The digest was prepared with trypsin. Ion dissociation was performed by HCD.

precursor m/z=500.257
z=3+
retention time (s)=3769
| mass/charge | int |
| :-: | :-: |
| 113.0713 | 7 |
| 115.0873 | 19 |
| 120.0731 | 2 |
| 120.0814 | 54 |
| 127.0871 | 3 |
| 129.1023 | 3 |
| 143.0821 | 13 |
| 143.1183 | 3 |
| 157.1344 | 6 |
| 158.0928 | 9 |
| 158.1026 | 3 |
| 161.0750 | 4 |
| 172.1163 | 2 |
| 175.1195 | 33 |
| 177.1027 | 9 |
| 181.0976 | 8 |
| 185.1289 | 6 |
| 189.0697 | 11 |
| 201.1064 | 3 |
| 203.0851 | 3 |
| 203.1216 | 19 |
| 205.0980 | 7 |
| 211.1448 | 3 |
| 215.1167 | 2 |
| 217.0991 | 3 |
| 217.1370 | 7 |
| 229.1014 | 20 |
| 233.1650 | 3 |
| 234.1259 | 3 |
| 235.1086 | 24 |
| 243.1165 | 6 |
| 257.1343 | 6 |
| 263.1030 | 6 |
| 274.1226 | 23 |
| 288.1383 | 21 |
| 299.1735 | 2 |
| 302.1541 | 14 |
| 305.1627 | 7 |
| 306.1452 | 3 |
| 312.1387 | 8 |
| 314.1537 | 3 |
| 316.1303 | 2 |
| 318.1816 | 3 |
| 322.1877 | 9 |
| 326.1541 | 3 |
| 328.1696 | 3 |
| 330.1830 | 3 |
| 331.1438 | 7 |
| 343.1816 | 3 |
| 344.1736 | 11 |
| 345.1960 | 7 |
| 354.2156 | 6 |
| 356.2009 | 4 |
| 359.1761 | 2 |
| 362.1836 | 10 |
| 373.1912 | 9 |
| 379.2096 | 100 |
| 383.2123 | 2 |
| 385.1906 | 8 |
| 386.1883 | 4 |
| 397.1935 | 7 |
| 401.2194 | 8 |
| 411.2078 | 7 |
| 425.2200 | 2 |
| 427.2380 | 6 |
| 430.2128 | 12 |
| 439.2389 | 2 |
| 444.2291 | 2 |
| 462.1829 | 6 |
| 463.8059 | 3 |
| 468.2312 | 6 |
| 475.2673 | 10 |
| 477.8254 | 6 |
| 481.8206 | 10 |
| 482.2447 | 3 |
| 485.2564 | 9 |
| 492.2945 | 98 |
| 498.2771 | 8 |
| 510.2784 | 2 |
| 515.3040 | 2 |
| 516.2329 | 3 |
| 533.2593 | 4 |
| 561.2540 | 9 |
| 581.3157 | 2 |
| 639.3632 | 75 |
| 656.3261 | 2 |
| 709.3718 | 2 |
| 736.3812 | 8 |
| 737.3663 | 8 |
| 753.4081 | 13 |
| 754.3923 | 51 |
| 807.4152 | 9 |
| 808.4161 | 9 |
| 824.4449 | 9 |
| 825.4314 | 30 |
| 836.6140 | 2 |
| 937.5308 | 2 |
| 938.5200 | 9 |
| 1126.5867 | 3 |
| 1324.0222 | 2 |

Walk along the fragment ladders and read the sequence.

The neutral mass of the precursor (m/z 500.257, 3+) is 1497.749 Da.

y series, C-terminal end first, starting from the mass of water plus a proton (19.018):
y1 175.1195: +156.1017 = R
y2 322.1877: +147.0682 = F
y3 379.2096: +57.0219 = G
y4 492.2945: +113.0849 = L/I
y5 639.3632: +147.0687 = F
y6 754.3923: +115.0291 = perhaps D
y7 825.4314: +71.0391 = A
y8 938.5200: +113.0886 = L/I
Subtract the last y ion from the whole peptide (MH+): 560.24 = a gap that this step does not resolve

From the N-terminus, the b series, with one proton (1.007) as its origin:
b2 143.0821: +142.0748 = perhaps A + A
b3 274.1226: +131.0405 = M
b4 373.1912: +99.0686 = V
b5 430.2128: +57.0216 = G
b6 561.2540: +131.0412 = M

Reading, N- to C-terminus: {142.0748}MVGMLA{115.0291}FLGFR (unresolved stretches are given as masses). I and L are not distinguished.

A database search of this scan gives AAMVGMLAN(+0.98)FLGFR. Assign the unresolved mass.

Gap 142.0748 -> AA (142.074)
Gap 115.0291 -> N(+0.98) (115.027)
The peptide's calculated mass is 1497.747 Da.

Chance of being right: 99%
Fragment ions: {"115.0873": "a2", "120.0814": "Imm-F", "143.0821": "b2", "157.1344": "internal LA-CO", "158.0928": "y1-NH3", "161.0750": "internal GM-CO", "175.1195": "y1", "177.1027": "internal GF-CO", "185.1289": "internal LA", "189.0697": "internal GM", "203.0851": "internal AM", "205.0980": "internal GF", "235.1086": "internal N(+0.98)F-CO", "263.1030": "internal N(+0.98)F", "274.1226": "b3", "288.1383": "internal MVG", "302.1541": "internal AMV", "305.1627": "y2-NH3", "318.1816": "internal FLG", "322.1877": "y2", "345.1960": "a4", "359.1761": "internal AMVG", "362.1836": "y3-NH3", "373.1912": "b4", "379.2096": "y3", "430.2128": "b5", "475.2673": "y4-NH3", "492.2945": "y4", "533.2593": "a6", "561.2540": "b6", "639.3632": "y5", "656.3261": "b7-H2O", "737.3663": "y6-NH3", "754.3923": "y6", "825.4314": "y7", "938.5200": "y8"}